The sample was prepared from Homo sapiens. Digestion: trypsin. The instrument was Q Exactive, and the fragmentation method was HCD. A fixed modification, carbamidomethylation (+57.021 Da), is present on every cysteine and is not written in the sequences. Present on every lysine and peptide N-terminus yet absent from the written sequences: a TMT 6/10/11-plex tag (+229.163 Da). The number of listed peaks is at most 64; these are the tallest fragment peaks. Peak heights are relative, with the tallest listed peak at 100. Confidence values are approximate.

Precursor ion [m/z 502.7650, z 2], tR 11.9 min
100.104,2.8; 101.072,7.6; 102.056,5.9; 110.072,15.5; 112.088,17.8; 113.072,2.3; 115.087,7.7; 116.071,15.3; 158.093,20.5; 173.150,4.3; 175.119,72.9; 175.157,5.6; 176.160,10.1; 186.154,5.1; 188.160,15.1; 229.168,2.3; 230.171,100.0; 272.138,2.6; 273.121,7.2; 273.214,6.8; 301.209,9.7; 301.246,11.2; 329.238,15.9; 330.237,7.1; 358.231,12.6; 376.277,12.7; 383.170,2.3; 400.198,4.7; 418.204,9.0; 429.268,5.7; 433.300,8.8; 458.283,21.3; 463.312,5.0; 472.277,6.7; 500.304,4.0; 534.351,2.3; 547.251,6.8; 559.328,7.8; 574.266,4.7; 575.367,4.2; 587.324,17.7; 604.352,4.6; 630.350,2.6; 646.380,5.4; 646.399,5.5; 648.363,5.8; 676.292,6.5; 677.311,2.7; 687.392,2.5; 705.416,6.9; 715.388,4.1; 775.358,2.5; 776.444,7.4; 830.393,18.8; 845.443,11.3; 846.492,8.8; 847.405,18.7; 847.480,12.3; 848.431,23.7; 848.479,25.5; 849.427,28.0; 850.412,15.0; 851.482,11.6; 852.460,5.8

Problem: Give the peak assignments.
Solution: 175.119 y1; 418.204 y4; 547.251 y5; 676.292 y6; 329.238 b1; 458.283 b2; 587.324 b3; 158.093 y1-NH3; 400.198 y4-H2O; 301.246 a1; 559.328 a3; 102.056 Imm-E; 112.088 Imm-R-NH3; 230.171 cleaved tag

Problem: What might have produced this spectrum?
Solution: {"VEEGGER": "high"}

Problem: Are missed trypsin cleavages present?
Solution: Missed cleavages: none.